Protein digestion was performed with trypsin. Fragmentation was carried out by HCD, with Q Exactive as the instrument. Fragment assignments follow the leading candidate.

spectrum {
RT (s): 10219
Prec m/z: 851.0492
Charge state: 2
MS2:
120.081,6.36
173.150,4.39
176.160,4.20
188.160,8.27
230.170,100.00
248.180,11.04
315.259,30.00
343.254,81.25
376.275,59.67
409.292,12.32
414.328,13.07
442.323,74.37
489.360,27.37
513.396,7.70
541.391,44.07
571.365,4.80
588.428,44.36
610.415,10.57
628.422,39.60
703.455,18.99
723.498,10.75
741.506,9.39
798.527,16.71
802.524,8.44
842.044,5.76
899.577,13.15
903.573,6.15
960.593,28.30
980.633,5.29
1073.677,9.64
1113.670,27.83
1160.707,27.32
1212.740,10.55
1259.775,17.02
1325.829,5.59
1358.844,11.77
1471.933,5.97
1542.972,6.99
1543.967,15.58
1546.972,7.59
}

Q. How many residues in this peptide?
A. 12 amino acid residues.

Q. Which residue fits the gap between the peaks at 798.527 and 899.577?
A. The observed gap, 101.050, agrees with the residue mass of threonine (T), 101.048.

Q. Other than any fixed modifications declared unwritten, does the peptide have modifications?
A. Yes. On the peptide: a TMT 6/10/11-plex tag on the N-terminus and a TMT 6/10/11-plex tag on K12.

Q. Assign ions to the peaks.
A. {"376.275": "y1 +K(tmt)", "489.360": "y2 +L", "588.428": "y3 +V", "703.455": "y4 +D", "802.524": "y5 +V", "903.573": "y6 +T", "960.593": "y7 +G", "1073.677": "y8 +L", "1160.707": "y9 +S", "1259.775": "y10 +V", "1358.844": "y11 +V", "343.254": "b1 +(tmt)-L", "442.323": "b2 +V", "541.391": "b3 +V", "628.422": "b4 +S", "741.506": "b5 +L", "798.527": "b6 +G", "899.577": "b7 +T", "1113.670": "b9 +VD", "1212.740": "b10 +V", "1325.829": "b11 +L", "610.415": "b4-H2O", "723.498": "b5-H2O", "980.633": "b8-H2O", "315.259": "a1", "414.328": "a2", "513.396": "a3", "842.044": "prec-H2O²⁺", "230.170": "intact tag"}

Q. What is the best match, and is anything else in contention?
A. (tmt)-LVVSLGTVDVLK(tmt)
Est. probability: 0.99

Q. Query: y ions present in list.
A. y1, y2, y3, y4, y5, y6, y7, y8, y9, y10 and y11.

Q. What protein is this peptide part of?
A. Cytochrome P450 20A1 (CYP20A1, Q6UW02), residues 77 to 88.

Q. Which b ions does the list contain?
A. b1, b2, b3, b4, b5, b6, b7, b9, b10 and b11.

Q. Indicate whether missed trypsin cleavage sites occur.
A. None were missed.